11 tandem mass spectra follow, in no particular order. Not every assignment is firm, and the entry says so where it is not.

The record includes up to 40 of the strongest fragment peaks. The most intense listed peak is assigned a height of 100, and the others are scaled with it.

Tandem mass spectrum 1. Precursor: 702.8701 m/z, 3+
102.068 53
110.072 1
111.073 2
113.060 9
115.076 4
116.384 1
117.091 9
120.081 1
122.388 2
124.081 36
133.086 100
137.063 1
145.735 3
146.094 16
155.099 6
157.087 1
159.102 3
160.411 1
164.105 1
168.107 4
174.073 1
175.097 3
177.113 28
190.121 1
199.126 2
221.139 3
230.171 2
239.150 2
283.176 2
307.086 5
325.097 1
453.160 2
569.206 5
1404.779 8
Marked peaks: no ion series assigned
Best match: unidentified

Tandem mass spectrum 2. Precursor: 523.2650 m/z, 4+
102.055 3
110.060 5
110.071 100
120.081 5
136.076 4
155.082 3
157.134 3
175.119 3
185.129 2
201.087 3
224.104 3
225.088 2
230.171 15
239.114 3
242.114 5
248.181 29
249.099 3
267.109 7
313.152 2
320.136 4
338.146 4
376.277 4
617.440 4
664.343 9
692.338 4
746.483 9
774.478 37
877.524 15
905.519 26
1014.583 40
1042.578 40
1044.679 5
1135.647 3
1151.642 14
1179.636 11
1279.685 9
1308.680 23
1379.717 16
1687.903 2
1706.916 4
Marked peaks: no ion series assigned
Best match: unassigned

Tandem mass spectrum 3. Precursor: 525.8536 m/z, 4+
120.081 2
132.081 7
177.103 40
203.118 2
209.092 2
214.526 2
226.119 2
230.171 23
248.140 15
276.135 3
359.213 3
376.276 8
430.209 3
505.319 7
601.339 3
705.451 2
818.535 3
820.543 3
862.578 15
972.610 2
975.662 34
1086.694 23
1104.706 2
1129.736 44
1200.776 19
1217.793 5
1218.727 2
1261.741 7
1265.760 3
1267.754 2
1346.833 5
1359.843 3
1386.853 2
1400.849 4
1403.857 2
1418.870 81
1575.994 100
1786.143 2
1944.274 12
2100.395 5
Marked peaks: no ion series assigned
Best match: unidentified

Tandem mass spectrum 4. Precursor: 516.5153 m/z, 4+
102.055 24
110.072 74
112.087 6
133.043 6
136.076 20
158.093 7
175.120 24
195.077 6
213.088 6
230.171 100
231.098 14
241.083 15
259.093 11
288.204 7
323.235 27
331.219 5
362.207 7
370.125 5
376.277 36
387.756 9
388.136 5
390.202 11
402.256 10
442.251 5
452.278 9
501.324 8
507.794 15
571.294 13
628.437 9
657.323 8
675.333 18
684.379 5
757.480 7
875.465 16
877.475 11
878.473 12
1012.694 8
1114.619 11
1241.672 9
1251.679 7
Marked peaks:
  376.277 y1
  259.093 b2
  507.794 y7-H2O(2+)
  1114.619 y8-NH3
  241.083 b2-H2O
  102.055 a1
  231.098 a2
  133.043 imm C(cam)
  230.171 cleaved tag
Best match: (ac)-SESLVVC(cam)DVAEDLVEK(tmt)
Probability correct: 0.40

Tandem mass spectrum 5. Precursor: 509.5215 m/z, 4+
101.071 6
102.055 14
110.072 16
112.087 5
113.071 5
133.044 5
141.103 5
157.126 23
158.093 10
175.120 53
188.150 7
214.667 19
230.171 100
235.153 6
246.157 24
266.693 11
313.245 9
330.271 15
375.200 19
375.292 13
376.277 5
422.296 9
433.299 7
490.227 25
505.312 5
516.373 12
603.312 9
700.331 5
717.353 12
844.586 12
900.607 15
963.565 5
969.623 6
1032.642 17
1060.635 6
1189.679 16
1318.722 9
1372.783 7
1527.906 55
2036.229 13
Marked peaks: no ion series assigned
Best match: none found

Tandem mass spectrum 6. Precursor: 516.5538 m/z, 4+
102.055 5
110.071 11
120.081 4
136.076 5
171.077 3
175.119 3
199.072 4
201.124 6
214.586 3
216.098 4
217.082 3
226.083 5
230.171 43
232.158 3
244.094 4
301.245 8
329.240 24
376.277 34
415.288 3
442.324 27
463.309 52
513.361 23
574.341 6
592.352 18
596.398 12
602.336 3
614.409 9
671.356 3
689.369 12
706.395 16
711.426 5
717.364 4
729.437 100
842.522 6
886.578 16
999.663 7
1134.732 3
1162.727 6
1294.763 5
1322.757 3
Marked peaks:
  886.578 b4
  999.663 b5
  1162.727 b6
  1322.757 b7
  1134.732 a6
  1294.763 a7
  102.055 imm E
  110.071 imm H
  136.076 imm Y
  230.171 cleaved tag
Best match: (tmt)-ALK(tmt)DLYC(cam)HK(tmt)VE
Probability correct: 0.50

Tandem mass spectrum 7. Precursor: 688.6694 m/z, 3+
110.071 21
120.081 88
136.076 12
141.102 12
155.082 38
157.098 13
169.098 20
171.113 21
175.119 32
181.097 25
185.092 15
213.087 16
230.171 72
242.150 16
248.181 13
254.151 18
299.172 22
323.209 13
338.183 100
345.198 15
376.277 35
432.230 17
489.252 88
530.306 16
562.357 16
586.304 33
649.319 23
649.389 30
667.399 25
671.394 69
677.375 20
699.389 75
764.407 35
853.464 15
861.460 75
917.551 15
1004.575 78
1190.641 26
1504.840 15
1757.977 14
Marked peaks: no ion series assigned
Best match: no peptide assigned

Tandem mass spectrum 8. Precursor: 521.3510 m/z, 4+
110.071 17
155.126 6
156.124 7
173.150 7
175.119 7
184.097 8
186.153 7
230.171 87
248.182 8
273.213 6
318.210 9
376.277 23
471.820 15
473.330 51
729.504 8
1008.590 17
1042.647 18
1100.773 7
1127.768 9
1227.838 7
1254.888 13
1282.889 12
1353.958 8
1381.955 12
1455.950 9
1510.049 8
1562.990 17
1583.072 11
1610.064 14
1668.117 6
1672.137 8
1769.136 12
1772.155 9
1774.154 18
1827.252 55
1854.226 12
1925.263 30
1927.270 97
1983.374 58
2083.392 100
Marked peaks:
  376.277 y1
  473.330 y2
  1610.064 b8
  230.171 cleaved tag
Best match: (tmt)-K(tmt)IDK(tmt)NLLPPK(tmt)
Probability correct: 0.25

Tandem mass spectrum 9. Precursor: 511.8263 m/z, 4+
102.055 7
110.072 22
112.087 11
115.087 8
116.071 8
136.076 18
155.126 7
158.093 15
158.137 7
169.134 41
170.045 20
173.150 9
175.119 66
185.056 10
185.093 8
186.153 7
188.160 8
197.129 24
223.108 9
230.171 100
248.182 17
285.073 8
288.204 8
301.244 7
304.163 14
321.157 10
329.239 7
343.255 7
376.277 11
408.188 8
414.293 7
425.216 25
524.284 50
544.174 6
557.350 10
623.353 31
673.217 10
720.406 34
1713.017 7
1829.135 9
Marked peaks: no ion series assigned
Best match: no peptide assigned

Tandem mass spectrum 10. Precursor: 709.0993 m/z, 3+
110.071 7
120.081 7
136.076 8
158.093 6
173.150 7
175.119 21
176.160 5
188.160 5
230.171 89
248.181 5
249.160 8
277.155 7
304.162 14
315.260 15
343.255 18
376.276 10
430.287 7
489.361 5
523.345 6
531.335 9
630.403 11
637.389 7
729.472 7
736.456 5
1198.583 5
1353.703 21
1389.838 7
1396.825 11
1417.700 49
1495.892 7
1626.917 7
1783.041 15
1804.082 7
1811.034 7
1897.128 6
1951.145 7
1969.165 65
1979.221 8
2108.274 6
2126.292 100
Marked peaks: no ion series assigned
Best match: unknown

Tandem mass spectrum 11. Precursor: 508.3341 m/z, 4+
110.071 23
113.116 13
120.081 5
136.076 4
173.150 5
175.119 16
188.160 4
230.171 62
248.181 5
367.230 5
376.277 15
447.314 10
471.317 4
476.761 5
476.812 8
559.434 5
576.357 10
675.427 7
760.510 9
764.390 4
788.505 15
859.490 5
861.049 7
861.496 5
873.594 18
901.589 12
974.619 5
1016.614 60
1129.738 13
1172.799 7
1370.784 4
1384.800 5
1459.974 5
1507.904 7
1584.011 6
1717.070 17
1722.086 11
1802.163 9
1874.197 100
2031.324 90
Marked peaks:
  376.277 y1
  447.314 y2
  788.505 y5
  901.589 y6
  1129.738 b7
  1584.011 b11
  559.434 a1
  230.171 cleaved tag
Best match: (tmt)-K(tmt)ALATSVLDILAK(tmt)
Probability correct: 0.55

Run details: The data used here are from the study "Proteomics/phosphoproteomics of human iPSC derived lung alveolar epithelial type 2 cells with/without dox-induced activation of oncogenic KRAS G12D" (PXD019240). This sample is of Homo sapiens origin. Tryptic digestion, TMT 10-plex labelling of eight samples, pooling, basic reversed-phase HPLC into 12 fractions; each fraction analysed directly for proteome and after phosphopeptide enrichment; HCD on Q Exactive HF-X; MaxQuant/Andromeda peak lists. Digested with trypsin. The instrument was Q Exactive HF-X. The peak lists were processed by MaxQuant, which moves fragments of known charge to their 1+ m/z.